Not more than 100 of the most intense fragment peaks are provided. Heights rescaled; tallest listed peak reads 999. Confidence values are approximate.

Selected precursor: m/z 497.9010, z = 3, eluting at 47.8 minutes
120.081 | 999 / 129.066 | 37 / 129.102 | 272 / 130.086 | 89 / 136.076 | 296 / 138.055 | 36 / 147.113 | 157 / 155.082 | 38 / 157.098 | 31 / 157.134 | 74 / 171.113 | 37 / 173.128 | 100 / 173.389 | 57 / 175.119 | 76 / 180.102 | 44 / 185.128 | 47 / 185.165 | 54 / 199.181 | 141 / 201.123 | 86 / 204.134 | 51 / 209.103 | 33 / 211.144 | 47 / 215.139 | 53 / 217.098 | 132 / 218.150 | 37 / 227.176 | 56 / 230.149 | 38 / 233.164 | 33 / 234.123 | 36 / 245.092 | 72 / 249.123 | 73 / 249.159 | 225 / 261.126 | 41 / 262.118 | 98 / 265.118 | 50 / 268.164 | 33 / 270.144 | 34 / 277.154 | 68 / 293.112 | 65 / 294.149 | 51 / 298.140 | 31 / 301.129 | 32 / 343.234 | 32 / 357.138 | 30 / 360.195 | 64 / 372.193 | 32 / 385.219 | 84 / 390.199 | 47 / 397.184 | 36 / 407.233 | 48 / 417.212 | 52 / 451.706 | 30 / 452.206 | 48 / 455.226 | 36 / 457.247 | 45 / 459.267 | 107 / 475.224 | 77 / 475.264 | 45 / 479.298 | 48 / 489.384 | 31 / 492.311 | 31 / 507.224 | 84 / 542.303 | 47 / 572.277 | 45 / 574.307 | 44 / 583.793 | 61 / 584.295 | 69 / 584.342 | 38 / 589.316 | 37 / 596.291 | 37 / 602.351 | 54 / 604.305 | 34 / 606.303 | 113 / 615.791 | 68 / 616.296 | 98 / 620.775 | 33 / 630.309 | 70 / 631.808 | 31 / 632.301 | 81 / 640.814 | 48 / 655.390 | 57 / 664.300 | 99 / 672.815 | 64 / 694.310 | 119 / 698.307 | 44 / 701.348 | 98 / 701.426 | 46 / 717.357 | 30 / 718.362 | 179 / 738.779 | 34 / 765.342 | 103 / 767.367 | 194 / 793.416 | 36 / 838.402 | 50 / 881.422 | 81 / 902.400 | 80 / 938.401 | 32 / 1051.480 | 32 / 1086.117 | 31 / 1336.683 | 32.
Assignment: FNSLQHAGDDLM(+15.99)K
Confidence in the match: 99%
Other possibilities: none
Mods: oxidation on M12
Calculated mass: 1490.6824 Da
Precursor error: -0.8 ppm
Matched intensity: 40%
Bond coverage: 9 of 12
Peak labels: 147.11 -> y1; 294.15 -> y2; 407.23 -> y3; 694.31 -> y6; 765.34 -> y7; 902.40 -> y8; 451.71 -> y8^2; 572.28 -> y10^2; 615.79 -> y11^2; 672.82 -> y12^2; 262.12 -> b2; 129.10 -> y1-H2O; 130.09 -> y1-NH3; 230.15 -> y2-CH4SO; 343.23 -> y3-CH4SO; 630.31 -> y6-CH4SO; 701.35 -> y7-CH4SO; 838.40 -> y8-CH4SO; 507.22 -> y9-NH3^2; 583.79 -> y11-CH4SO^2; 640.81 -> y12-CH4SO^2; 245.09 -> b2-NH3; 234.12 -> a2; 120.08 -> F immonium; 584.30 -> y11-CH4SO^2 13C; 616.30 -> y11^2 13C

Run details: Fecal microbes isolated by differential centrifugation; triflic acid protein extraction, reduction, alkylation, trypsin digestion (or FP-probe streptavidin enrichment); C18 desalting; 4 h nano C18 gradient; Orbitrap Fusion DDA, MS1 120K, MS2 30K. Sample conditions: organism: human gut microbiota; material: fecal microbes (stool). Cleaved with trypsin. Acquired on Orbitrap Fusion with HCD.